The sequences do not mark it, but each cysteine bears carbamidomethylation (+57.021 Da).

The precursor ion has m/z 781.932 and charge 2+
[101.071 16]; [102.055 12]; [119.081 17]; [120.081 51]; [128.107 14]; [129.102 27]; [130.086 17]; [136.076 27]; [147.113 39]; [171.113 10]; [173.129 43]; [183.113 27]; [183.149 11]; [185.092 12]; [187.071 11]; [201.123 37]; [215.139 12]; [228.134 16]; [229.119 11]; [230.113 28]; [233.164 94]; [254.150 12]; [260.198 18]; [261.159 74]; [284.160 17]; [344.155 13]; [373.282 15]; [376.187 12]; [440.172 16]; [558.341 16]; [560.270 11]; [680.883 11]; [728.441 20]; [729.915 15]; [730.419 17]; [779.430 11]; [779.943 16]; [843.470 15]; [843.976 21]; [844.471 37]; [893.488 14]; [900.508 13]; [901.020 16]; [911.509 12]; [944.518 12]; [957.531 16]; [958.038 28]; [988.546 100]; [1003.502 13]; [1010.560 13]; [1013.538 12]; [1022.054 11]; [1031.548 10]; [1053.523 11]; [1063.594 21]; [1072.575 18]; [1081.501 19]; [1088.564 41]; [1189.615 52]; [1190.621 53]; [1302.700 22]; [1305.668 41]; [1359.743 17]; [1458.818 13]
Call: IFITGSTDGLGLAAAR
Estimated confidence: almost certain
Chemical formula: C69H115N19O22; Matched intensity: 33%; Cleavages seen: 8 of 15; Neutral mass: 1561.849 Da; Residues the ladder does not order: I1-F2, G9-L10, G11-R16
Identified fragments: a2 = 233.164 | b2 = 261.159 | y13 isotope = 1190.621 | y13 = 1189.615 | Imm-F = 120.081 | y12 = 1088.564 | y14 = 1302.700 | y8 = 728.441 | y6 = 558.341 | internal GLG = 228.134 | y9 = 843.470 | y10 = 944.518 | y11-18 = 1013.538 | y11 = 1031.548

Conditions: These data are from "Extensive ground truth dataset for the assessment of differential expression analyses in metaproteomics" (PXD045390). Protease used: trypsin. Setup: Orbitrap Exploris 480, HCD.